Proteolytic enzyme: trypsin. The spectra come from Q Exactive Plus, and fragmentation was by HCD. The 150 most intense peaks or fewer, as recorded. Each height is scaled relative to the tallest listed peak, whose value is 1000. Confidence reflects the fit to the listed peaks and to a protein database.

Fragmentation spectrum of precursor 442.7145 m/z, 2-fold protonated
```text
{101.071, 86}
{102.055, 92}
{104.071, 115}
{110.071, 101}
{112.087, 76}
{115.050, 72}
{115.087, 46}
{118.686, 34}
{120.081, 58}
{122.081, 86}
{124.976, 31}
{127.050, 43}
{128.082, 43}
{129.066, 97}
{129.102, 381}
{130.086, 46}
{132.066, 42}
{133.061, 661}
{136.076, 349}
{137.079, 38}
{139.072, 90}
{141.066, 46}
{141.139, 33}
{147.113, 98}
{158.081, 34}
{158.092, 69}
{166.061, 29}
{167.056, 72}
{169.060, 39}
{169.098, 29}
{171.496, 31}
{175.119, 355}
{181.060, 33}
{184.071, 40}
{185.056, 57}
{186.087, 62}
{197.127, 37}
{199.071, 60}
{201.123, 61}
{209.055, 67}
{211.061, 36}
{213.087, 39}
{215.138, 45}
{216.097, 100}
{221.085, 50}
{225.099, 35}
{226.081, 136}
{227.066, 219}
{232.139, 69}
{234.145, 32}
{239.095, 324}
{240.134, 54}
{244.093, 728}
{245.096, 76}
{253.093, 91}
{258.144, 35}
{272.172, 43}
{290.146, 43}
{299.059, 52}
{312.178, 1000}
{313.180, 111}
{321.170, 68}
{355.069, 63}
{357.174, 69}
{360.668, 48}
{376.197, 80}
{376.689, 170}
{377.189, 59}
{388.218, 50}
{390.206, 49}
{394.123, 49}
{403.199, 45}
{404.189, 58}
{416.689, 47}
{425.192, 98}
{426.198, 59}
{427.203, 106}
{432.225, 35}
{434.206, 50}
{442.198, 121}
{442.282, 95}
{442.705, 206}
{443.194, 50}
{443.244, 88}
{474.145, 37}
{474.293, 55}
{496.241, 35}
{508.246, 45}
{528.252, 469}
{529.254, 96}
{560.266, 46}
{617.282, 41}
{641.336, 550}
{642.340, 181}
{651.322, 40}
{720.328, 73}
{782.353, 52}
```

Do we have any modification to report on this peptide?
Nope.

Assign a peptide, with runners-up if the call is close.
DQLTDHR
Confidence in the match: near certain, 98%
Runners-up: none close

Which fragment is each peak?
175.119 y1, 312.178 y2, 427.203 y3, 528.252 y4, 641.336 y5, 321.170 y5^2, 244.093 b2, 357.174 b3, 158.092 y1-NH3, 376.197 y6-H2O^2, 376.689 y6-NH3^2, 226.081 b2-H2O, 227.066 b2-NH3, 216.097 a2, 197.127 internal LT-H2O, 215.138 internal LT, 225.099 internal DH-CO, 253.093 internal DH, 101.071 Imm-Q, 110.071 Imm-H, 112.087 Imm-R-NH3, 245.096 b2 M+1, 313.180 y2 M+1, 377.189 y6-NH3^2 M+1, 529.254 y4 M+1, 642.340 y5 M+1